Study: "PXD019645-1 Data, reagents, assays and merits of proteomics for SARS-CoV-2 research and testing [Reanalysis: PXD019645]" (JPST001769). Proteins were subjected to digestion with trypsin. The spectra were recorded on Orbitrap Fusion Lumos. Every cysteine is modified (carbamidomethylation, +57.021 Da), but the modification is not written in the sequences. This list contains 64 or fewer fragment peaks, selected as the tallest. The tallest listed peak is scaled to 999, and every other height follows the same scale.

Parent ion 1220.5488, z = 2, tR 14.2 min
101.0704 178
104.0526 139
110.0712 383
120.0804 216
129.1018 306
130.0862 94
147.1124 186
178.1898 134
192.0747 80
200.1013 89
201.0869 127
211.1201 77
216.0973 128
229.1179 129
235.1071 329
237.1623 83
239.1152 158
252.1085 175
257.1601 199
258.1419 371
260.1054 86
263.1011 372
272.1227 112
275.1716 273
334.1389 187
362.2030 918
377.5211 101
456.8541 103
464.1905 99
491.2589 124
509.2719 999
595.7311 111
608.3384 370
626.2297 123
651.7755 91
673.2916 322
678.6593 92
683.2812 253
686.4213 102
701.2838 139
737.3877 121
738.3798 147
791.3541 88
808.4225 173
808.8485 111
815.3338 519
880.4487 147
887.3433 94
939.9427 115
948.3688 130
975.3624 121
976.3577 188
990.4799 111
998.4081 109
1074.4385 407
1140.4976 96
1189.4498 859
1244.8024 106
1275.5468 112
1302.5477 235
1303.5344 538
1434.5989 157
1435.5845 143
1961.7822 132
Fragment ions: 101.0704 Imm-Q | 104.0526 Imm-M | 110.0712 Imm-H | 120.0804 Imm-F | 129.1018 y1-H2O | 130.0862 y1-NH3 | 147.1124 y1 | 200.1013 int QA | 201.0869 int AE | 211.1201 int TH-CO | 216.0973 int SQ | 229.1179 int DL | 235.1071 a2 | 239.1152 int TH | 252.1085 int HN | 257.1601 y2-H2O | 258.1419 y2-NH3 | 260.1054 int CV | 263.1011 b2 | 272.1227 int AAE | 275.1716 y2 | 334.1389 b3 | 362.2030 y3 | 491.2589 y4-H2O | 509.2719 y4 | 608.3384 y5 | 651.7755 b11++ | 673.2916 a6 | 683.2812 b6-H2O | 701.2838 b6 | 737.3877 y6 | 808.4225 y7 | 815.3338 b7 | 975.3624 b8 | 990.4799 y9-NH3 | 1074.4385 b9 | 1189.4498 b10 | 1302.5477 b11
Call: DFAETHNCVDLMQAAEVFSQK, near certain
Precursor error: -0.2 ppm
Explained intensity: 75%
Precursor neutral mass: 2439.083 Da
Residues whose order the peaks leave open: D1-F2, E4-H6, M12-A14